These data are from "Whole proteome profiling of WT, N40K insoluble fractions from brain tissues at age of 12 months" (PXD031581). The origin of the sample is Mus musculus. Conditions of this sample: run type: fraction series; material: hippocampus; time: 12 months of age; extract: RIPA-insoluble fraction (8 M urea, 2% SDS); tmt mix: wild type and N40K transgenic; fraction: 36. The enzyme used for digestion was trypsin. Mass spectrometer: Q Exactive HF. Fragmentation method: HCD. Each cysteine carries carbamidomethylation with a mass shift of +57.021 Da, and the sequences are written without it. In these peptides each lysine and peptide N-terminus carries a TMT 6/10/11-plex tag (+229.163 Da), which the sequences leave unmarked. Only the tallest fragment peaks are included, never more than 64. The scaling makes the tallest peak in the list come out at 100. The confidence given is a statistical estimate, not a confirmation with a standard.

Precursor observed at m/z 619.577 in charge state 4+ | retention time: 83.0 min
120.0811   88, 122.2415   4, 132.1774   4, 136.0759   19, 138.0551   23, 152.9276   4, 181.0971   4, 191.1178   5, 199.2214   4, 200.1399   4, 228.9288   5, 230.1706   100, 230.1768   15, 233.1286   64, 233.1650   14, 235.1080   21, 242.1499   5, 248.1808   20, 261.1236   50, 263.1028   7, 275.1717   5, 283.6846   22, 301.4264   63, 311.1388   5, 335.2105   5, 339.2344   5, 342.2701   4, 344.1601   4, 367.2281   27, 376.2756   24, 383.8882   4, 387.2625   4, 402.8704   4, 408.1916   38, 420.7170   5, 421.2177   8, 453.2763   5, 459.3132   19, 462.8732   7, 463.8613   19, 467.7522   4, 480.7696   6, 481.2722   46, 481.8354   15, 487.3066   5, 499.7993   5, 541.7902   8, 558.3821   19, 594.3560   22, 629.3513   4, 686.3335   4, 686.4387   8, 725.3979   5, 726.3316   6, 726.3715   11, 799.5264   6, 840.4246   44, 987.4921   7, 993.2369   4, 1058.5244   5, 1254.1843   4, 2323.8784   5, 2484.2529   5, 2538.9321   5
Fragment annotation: 376.2756 [y(1) +K], 367.2281 [b(1) +H], 481.2722 [b(2) +N], 594.3560 [b(3) +I], 725.3979 [b(4) +M], 840.4246 [b(5) +D], 420.7170 [b(5) 2+], 987.4921 [b(6) +F], 1058.5244 [b(7) +A], 459.3132 [y(2)-CH4SO], 558.3821 [y(3)-CH4SO], 686.4387 [y(4)-CH4SO], 799.5264 [y(5)-CH4SO], 339.2344 [a(1)], 453.2763 [a(2)], 408.1916 [internal PYF], 120.0811 [immonium F], 136.0759 [immonium Y], 230.1706 [whole tag]
Sequences that fit:
1. HNIMDFAM[Oxidation]PYFIQVM[Oxidation]K, probability 90%
Formula: C108[13C]8H177N23[15N]2O28S3
Bond coverage: 8 of 15
Neutral mass: 2474.279 Da
Order not shown by the fragments: M8-M15